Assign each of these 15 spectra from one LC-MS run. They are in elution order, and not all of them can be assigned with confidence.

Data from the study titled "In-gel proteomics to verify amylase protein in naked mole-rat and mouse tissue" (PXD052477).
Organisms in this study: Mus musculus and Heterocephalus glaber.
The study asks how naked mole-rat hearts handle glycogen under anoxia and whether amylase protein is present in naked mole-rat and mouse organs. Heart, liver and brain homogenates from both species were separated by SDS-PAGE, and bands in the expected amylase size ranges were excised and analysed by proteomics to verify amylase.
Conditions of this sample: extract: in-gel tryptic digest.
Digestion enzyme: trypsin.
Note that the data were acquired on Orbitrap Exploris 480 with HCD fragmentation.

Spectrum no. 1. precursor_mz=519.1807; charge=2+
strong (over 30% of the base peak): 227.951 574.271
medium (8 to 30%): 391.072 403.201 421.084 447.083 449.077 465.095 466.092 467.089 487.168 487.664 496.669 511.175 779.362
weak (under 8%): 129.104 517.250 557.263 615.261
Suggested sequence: no confident match

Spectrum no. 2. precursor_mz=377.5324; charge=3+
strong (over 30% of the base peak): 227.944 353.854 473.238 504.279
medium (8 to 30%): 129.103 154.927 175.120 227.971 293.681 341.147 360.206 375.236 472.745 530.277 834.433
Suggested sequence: APQDSKETVR, firm, 99%
Matched peaks: 175.120 y1 | 375.236 y3 | 504.279 y4 | 360.206 y6++ | 834.433 y7 | 530.277 y9++ | 353.854 y9+++ | 472.745 y8-H2O++ | 473.238 y8-NH3++ | 341.147 internal PQD

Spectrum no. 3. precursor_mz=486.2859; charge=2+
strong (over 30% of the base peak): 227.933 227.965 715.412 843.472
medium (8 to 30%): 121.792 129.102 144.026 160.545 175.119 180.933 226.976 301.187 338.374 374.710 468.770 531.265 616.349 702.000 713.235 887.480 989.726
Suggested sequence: no reliable match

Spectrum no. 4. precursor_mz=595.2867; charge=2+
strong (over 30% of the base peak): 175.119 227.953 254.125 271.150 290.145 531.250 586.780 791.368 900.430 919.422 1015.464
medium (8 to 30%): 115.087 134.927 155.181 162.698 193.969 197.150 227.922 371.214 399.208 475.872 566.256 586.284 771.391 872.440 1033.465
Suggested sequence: NRQPQFEDR, good, 90%
Matched peaks: 175.119 y1 | 290.145 y2 | 566.256 y4 | 791.368 y6 | 919.422 y7 | 271.150 b2 | 399.208 b3 | 771.391 b6 | 900.430 b7 | 1015.464 b8 | 254.125 b2-NH3 | 371.214 a3 | 872.440 a7 | 586.284 p-H2O++ | 586.780 p-NH3++

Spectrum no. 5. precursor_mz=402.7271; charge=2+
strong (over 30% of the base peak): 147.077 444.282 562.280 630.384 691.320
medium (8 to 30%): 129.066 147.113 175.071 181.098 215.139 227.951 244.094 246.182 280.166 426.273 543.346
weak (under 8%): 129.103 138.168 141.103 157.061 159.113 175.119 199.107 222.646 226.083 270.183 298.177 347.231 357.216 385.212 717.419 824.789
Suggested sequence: SSSPVISK, fair, 65%; SSSVPISK, speculative, 25%
The peaks leave doubt about the order of one residue pair.
Matched peaks for the leading candidate: 147.113 y1 | 347.231 y3 | 543.346 y5 | 630.384 y6 | 717.419 y7 | 175.071 b2 | 129.103 y1-H2O | 215.139 y4-NH3++ | 157.061 b2-H2O | 244.094 b3-H2O | 147.077 a2

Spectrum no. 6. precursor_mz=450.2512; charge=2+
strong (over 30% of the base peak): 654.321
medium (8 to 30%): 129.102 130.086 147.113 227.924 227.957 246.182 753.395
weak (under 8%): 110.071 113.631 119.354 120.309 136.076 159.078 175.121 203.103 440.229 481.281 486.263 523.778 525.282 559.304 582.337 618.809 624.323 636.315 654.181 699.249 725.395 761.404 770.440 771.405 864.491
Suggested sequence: (+42.01)-SGPRVDVK, fair, 70%; something unlisted, speculative, 30%
Matched peaks: 147.113 y1 | 246.182 y2 | 770.440 y7 | 440.229 b4 | 654.321 b6 | 753.395 b7 | 129.102 y1-H2O | 130.086 y1-NH3 | 636.315 b6-H2O | 159.078 a2 | 725.395 a7

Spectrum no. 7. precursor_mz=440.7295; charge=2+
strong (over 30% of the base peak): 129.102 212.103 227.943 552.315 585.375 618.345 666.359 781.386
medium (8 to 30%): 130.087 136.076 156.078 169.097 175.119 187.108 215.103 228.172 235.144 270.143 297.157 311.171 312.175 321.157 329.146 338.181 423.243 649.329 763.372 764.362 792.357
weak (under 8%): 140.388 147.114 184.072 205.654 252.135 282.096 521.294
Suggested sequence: VDNLTYR, good, 90%
Matched peaks: 175.119 y1 | 338.181 y2 | 552.315 y4 | 666.359 y5 | 781.386 y6 | 215.103 b2 | 329.146 b3 | 321.157 y2-NH3 | 649.329 y5-NH3 | 763.372 y6-H2O | 764.362 y6-NH3 | 187.108 a2 | 136.076 immonium Y

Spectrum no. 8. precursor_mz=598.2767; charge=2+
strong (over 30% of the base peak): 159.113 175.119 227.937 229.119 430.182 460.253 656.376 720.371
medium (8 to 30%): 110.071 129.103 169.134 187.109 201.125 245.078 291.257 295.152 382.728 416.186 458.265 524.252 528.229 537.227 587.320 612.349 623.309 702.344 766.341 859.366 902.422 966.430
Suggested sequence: none found

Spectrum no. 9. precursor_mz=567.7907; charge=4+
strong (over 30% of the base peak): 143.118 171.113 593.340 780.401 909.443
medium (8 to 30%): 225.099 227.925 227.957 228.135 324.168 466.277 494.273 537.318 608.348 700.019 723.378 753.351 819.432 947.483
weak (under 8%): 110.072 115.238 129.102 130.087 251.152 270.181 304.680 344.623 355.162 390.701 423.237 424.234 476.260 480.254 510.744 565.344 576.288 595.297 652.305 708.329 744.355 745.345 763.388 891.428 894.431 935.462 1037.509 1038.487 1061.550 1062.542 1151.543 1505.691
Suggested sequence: AVGLVSHVPEQNQEGDAAYRK, firm, 99%
Matched peaks: 466.277 y3 | 537.318 y4 | 608.348 y5 | 304.680 y5++ | 723.378 y6 | 780.401 y7 | 390.701 y7++ | 909.443 y8 | 1037.509 y9 | 1151.543 y10 | 1505.691 y13 | 753.351 y13++ | 700.019 y19+++ | 171.113 b2 | 228.135 b3 | 129.102 y1-H2O | 130.087 y1-NH3 | 891.428 y8-H2O | 510.744 y9-NH3++ | 744.355 y13-H2O++ | 143.118 a2 | 225.099 internal SH | 270.181 internal VGL | 324.168 internal VSH | 355.162 internal PEQ | 423.237 internal VSHV | 110.072 immonium H

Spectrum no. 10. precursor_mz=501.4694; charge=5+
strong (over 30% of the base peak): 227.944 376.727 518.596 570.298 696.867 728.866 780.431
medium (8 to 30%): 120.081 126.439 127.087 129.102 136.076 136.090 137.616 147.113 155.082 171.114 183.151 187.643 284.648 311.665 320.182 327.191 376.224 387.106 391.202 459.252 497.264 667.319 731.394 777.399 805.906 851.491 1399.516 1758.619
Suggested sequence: VGERQPLLGPPESM(+15.99)REHVVAASK, good, 90%
Matched peaks: 147.113 y1 | 376.224 y4 | 728.866 y13++ | 777.399 y14++ | 518.596 y14+++ | 805.906 y15++ | 570.298 b5 | 780.431 b7 | 696.867 y13-CH4SO++ | 129.102 a2

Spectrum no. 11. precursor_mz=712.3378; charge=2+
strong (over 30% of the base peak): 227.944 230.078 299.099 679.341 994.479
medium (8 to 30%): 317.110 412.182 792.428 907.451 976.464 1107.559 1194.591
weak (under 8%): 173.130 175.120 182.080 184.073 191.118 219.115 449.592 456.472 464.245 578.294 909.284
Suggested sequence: DNSVNTSKHEHR, fair, 75%; something unlisted, speculative, 25%
Matched peaks: 175.120 y1 | 1107.559 y9 | 1194.591 y10 | 230.078 b2 | 317.110 b3 | 299.099 b3-H2O

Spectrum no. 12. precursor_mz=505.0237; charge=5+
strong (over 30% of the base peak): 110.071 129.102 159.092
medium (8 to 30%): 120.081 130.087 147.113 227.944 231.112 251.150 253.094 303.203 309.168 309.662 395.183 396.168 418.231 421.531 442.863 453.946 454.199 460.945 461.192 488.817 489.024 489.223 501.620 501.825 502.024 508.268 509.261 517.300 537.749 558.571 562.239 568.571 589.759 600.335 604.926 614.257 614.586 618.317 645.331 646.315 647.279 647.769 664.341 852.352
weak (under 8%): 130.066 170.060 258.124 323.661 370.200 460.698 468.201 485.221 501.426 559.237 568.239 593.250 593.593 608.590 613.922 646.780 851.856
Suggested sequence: QFHLHWGSSDDHGSEHM(+15.99)VDGVK, good, 90%
Matched peaks: 147.113 y1 | 303.203 y3 | 418.231 y4 | 517.300 y5 | 664.341 y6 | 537.749 y10++ | 442.863 y12+++ | 129.102 y1-H2O | 130.087 y1-NH3 | 600.335 y6-CH4SO | 258.124 b2-H2O | 395.183 b3-H2O | 396.168 b3-NH3 | 508.268 b4-H2O | 645.331 b5-H2O | 646.315 b5-NH3 | 323.661 b5-NH3++ | 589.759 b10-NH3++ | 646.780 b11-H2O++ | 851.856 b15-H2O++ | 852.352 b15-NH3++ | 501.426 p-H2O^5 | 501.620 p-NH3^5 | 251.150 internal HL | 253.094 internal DH | 468.201 internal HWGS | 110.071 immonium H | 120.081 immonium F | 159.092 immonium W | 501.825 p-NH3^5 M+1 | 502.024 p-NH3^5 M+2

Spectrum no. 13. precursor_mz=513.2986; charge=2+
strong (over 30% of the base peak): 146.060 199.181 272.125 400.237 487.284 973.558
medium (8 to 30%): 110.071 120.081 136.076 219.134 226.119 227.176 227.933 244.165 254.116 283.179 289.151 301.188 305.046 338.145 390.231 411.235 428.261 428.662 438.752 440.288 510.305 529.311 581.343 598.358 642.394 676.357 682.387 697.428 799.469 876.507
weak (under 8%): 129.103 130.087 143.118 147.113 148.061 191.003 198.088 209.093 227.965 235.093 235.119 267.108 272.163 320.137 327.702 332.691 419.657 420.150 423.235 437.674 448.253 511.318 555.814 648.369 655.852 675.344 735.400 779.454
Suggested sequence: not identified

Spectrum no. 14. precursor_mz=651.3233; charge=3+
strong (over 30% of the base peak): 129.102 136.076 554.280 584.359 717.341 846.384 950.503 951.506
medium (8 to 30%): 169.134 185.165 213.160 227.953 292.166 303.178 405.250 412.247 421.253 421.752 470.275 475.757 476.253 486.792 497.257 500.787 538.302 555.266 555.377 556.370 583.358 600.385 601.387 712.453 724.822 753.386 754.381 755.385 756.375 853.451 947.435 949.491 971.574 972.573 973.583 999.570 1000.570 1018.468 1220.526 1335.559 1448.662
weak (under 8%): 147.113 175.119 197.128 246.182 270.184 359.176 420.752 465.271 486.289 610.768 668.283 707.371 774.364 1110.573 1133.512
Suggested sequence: YKIVLDSDATEYGGHQR, firm, 99%
Matched peaks: 175.119 y1 | 303.178 y2 | 497.257 y4 | 554.280 y5 | 717.341 y6 | 359.176 y6++ | 846.384 y7 | 947.435 y8 | 1018.468 y9 | 1133.512 y10 | 1220.526 y11 | 610.768 y11++ | 1335.559 y12 | 668.283 y12++ | 1448.662 y13 | 724.822 y13++ | 774.364 y14++ | 292.166 b2 | 405.250 b3 | 600.385 b5-NH3 | 136.076 immonium Y

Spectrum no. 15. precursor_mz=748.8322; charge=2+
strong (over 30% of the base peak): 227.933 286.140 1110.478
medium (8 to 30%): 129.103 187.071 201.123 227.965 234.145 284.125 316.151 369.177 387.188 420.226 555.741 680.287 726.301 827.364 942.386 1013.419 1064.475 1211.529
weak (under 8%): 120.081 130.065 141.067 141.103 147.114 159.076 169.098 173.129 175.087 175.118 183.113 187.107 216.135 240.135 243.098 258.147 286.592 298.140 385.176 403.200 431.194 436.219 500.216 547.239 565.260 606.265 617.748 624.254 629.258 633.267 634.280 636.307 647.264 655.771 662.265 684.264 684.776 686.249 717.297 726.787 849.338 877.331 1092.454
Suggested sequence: not identified